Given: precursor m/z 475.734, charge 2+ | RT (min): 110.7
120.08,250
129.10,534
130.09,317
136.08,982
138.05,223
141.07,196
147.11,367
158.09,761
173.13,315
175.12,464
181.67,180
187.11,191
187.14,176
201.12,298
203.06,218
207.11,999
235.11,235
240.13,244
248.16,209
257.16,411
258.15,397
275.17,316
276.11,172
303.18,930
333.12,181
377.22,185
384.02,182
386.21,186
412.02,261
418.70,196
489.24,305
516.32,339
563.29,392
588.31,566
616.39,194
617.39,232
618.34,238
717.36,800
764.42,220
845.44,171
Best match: NAM(ox)DALATK
How sure: fairly confident, 90%
Molecular formula: C38H67N11O15S
Monoisotopic mass: 949.4539 Da
Source protein: Carboxypeptidase Rv3627c (Rv3627c, O06380)
Location: 445-453
Protein's organism: Mycobacterium tuberculosis
Measured neutral mass: 949.453 Da
Ion assignments:
  158.09 a2
  129.10 y1-H2O
  147.11 y1
  130.09 y1-NH3
  618.34 y6
  248.16 y2
  333.12 b3

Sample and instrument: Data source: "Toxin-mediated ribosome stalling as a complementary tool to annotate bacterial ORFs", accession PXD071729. The sample is from Mycobacterium tuberculosis H37Rv. Digestion was done with trypsin. The experiment used Orbitrap Eclipse as its mass spectrometer.